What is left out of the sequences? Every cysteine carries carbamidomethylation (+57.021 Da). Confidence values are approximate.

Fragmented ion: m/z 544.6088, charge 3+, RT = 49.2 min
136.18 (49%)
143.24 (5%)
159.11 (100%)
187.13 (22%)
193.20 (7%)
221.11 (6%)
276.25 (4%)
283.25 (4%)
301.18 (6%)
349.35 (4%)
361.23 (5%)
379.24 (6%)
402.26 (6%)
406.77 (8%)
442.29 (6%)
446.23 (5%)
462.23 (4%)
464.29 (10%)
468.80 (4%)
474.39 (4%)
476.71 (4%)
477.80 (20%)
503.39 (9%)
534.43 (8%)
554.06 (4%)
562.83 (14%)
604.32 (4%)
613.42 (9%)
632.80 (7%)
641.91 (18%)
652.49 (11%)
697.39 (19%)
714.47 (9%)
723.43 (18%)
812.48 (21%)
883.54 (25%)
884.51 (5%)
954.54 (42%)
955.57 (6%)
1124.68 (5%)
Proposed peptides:
1. SVYGTGIAADGHTLNR - 99%
PTMs: none
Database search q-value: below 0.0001
Precursor neutral mass: 1630.805 Da
Order taken from the database: S1-V2, G11-H12, L14-R16
Peak assignments:
136.18: immonium Y
159.11: a2
187.13: b2
349.35: y6(2+)
379.24: a4
402.26: y3
406.77: y7(2+)
442.29: y8(2+)
477.80: y9(2+)
503.39: y4
534.43: y10(2+)
562.83: y11(2+)
604.32: y12-H2O(2+)
613.42: y12(2+)
641.91: y13(2+)
697.39: y6
714.47: y14-H2O(2+)
723.43: y14(2+)
812.48: y7
883.54: y8
884.51: y8 M+1
954.54: y9
955.57: y9 M+1
1124.68: y11

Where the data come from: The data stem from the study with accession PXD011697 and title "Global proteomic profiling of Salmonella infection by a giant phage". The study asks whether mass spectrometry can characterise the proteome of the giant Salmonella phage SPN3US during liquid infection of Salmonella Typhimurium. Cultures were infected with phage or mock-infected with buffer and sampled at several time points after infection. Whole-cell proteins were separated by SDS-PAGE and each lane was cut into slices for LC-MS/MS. The sample: organism: Salmonella enterica serovar Typhimurium; material: cells; medium: M9CA medium with glucose. Protease: trypsin. The mass spectrometer used for acquisition was Orbitrap Fusion Lumos. Low-resolution MS/MS; allow 0.5 m/z on fragment masses.